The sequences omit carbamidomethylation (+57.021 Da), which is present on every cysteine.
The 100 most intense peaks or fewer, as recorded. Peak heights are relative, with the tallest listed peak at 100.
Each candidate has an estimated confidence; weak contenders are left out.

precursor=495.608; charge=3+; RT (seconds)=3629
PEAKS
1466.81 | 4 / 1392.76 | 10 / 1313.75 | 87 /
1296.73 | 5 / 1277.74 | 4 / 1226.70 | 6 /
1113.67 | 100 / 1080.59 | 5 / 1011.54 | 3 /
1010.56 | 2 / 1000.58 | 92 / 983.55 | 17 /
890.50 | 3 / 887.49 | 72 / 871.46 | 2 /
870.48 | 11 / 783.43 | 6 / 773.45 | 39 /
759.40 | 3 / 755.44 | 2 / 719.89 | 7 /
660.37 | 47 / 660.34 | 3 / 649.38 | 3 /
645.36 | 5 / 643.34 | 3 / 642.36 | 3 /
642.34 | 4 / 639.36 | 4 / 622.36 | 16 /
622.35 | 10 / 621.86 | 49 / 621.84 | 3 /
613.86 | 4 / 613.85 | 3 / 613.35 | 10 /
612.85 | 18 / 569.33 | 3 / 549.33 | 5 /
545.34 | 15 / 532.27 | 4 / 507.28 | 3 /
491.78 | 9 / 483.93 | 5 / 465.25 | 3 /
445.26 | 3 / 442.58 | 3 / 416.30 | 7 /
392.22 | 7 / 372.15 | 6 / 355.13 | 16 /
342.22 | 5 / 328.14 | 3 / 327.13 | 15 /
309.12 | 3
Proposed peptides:
  GNAEILNLDEIRK [0.99]
Chemical formula: C63H109N19O22
Cleavages seen: 9 of 12
Source protein: Uncharacterized protein (A0A6M4B741)
Location: 116-128
Neutral mass: 1483.802 Da
Residues the ladder does not order: G1-N2, I11-K13
Ions assigned: b4-NH3 at 355.13 | b4 at 372.15 | y3 at 416.30 | y8-H2O 2+ at 491.78 | y4 at 545.34 | y10-H2O 2+ at 612.85 | y10-H2O 2+ isotope at 613.35 | y10-H2O 2+ 2nd isotope at 613.85 | y10 2+ at 621.86 | y10 2+ isotope at 622.36 | y5-H2O at 642.36 | y5 at 660.37 | y6-H2O at 755.44 | y6 at 773.45 | y7-NH3 at 870.48 | y7 at 887.49 | y8-NH3 at 983.55 | y8 at 1000.58 | y9 at 1113.67 | y11-NH3 at 1296.73 | y11 at 1313.75

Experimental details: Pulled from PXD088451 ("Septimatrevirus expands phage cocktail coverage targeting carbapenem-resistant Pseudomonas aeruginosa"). Cleavage enzyme: trypsin. Note that the instrument was timsTOF HT.